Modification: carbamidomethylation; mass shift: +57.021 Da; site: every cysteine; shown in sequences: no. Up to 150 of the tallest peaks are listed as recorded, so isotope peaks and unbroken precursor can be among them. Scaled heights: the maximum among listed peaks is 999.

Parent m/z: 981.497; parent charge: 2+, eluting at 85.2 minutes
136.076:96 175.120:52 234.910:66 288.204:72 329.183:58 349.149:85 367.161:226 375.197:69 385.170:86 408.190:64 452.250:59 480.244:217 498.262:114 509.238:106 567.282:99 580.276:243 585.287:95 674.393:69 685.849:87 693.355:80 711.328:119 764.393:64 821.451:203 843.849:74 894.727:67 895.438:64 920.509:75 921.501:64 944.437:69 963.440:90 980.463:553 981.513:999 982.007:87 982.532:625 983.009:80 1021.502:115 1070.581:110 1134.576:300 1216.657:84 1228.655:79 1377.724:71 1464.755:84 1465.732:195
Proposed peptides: {"(-17.03)-QVSSLSSGVIQEALATNM(+15.99)K": "99%"}
Chemical formula: C82H140N22O31S
Share of listed intensity explained: 35%
Backbone bonds with an ion: 10 of 18
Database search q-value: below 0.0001
Organism: Homo sapiens
Residues whose order the peaks leave open: Q1-S4, S7-V9, Q11-E12, N17-K19
Peak identities:
367.161,b4-H2O
385.170,b4
408.190,y3
480.244,b5-H2O
498.262,b5
509.238,y4
567.282,b6-H2O
580.276,y5
585.287,b6
693.355,y6
711.328,b8-H2O
764.393,y7
1021.502,y9
1070.581,y10-CH4SO
1134.576,y10
1377.724,y13
1464.755,y14

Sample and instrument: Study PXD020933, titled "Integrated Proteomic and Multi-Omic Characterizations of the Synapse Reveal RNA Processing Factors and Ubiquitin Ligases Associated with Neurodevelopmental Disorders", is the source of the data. Species listed for the study: Homo sapiens and Mus musculus. Experimental condition: strain: hiPSC-derived induced neurons; material: induced neurons; time: 3 weeks; extract: postsynaptic density fraction. Digest: trypsin. Spectra were acquired by HCD fragmentation; the instrument was Q Exactive.